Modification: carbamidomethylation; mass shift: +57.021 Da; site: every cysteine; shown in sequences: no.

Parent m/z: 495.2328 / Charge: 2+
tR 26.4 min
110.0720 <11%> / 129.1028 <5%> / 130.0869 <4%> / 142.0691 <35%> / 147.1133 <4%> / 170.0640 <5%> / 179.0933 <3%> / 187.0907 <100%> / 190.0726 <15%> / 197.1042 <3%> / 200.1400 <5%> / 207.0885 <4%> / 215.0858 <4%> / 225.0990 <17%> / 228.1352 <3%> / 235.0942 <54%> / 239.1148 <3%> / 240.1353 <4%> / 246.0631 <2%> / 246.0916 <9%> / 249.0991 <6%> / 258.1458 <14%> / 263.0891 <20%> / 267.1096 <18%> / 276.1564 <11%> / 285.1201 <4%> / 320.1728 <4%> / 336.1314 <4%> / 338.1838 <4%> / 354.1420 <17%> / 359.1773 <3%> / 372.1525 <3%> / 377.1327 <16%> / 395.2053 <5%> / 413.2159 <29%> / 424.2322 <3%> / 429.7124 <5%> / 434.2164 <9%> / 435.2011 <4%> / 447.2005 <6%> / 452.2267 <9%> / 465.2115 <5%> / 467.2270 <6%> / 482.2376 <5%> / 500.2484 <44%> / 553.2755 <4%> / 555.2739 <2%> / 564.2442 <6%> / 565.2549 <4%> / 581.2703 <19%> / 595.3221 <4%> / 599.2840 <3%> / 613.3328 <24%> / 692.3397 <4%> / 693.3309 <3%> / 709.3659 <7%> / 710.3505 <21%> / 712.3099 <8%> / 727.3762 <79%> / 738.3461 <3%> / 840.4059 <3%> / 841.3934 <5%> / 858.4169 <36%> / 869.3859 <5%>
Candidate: MMNLSHEK
Est. probability: 0.99
Elemental formula: C40H68N12O13S2 | Precursor error: +4.1 ppm | Bond coverage: 7 of 7 | Order taken from the database: none
Peak labels:
727.3762,y6
235.0942,a2
500.2484,y4
858.4169,y7
413.2159,y3
613.3328,y5
710.3505,y6-NH3
263.0891,b2
267.1096,HE internal
225.0990,SH internal
354.1420,SHE internal
377.1327,b3
258.1458,y2-H2O
276.1564,y2
110.0720,imm(H)
452.2267,NLSH internal
246.0916,MN internal
709.3659,y6-H2O
249.0991,HE-H2O internal
467.2270,LSHE internal
841.3934,y7-NH3
395.2053,y3-H2O
429.7124,y7²⁺
200.1400,NL-CO internal
129.1028,y1-H2O
482.2376,y4-H2O
207.0885,SH-H2O internal
595.3221,y5-H2O
338.1838,LSH internal
147.1133,y1
130.0869,y1-NH3
336.1314,SHE-H2O internal
320.1728,LSH-H2O internal
228.1352,NL internal
840.4059,y7-H2O
359.1773,MNL internal
197.1042,SH-CO internal
239.1148,HE-CO internal

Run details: Origin (species): Homo sapiens. Fragmentation used: HCD.